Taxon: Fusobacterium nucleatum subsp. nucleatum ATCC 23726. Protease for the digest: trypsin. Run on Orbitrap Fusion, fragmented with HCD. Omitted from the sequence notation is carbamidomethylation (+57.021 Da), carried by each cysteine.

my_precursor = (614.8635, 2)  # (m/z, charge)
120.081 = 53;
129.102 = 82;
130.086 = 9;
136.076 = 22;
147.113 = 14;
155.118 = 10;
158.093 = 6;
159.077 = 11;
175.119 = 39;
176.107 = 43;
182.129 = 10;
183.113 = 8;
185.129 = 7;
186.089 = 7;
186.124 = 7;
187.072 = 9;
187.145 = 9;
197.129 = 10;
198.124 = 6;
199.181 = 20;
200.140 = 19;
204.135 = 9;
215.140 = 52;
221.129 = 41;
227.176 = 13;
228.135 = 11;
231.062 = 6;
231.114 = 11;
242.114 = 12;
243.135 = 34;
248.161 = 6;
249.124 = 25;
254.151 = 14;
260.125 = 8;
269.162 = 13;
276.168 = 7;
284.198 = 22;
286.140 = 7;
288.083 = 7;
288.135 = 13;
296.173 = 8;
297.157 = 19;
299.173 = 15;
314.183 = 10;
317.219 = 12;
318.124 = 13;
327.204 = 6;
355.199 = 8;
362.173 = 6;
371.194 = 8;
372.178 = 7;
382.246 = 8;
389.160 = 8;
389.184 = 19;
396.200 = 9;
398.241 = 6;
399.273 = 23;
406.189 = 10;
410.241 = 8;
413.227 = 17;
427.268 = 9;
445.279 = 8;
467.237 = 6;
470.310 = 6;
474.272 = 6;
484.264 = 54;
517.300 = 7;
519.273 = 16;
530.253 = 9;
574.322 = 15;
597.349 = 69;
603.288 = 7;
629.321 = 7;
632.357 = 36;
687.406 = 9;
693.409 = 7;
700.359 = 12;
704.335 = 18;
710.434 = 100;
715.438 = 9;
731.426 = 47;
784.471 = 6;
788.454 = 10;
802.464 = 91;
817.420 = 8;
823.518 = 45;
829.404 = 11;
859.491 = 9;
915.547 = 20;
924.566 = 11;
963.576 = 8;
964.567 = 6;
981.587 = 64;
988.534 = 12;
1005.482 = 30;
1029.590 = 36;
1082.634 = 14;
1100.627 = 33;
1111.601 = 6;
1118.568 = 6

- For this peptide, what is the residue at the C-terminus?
  Arginine, i.e. R.

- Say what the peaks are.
  802.464 y7 | 731.426 y6 | 175.119 y1 | 1029.590 y9 | 632.357 y5 | 1100.627 y10 | 399.273 a4 | 284.198 IAV internal | 915.547 y8 | 200.140 b2 | 297.157 b3-NH3 | 519.273 y4 | 299.173 ANI internal | 318.124 y2-NH3 | 406.189 y3 | 314.183 b3 | 182.129 b2-H2O | 427.268 b4 | 183.113 b2-NH3 | 389.160 y3-NH3 | 410.241 b4-NH3 | 296.173 b3-H2O | 158.093 y1-NH3 | 398.241 NIAV internal

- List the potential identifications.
  KANIAVIIACR
Est. probability: 99%
Further peaks fit a co-eluting peptide: FTGTILIAHTR, charge 2, m/z 615.36; its peaks: 249.124 b2 | 276.168 y2 | 413.227 y3 | 484.264 y4 | 597.349 y5 | 710.434 y6 | 823.518 y7 | 924.566 y8 | 981.587 y9 | 1082.634 y10